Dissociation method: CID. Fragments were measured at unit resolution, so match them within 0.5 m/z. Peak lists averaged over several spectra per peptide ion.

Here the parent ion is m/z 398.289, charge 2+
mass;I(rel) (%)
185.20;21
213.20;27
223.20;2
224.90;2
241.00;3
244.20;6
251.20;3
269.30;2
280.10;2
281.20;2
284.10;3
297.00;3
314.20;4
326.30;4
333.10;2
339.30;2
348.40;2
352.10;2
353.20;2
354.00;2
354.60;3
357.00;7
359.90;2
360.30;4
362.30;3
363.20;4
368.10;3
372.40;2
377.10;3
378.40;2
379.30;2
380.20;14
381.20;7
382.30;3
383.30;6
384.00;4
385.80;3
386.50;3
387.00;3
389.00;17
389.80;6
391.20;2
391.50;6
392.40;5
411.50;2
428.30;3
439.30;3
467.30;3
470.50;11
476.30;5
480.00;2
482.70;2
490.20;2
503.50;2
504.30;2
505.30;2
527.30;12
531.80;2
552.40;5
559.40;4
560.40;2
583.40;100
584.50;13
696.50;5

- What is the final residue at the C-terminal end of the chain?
  Lysine [K].

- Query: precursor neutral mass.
  It comes to 794.563 Da, via (m/z − 1.00728) × 2.

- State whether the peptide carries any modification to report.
  No.

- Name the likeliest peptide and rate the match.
  VLLLIPK
Confidence: highly likely, 95%
Also possible: none in contention

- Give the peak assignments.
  [(583.40, "y5+"), (213.20, "b2+"), (185.20, "a2+"), (389.00, "precursor-H2O++"), (584.50, "y5+ 13C"), (470.50, "y4+"), (244.20, "y2+"), (696.50, "y6+"), (552.40, "b5+"), (326.30, "b3+"), (439.30, "b4+"), (339.30, "y3-H2O+")]

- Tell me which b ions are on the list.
  b2, b3, b4 and b5.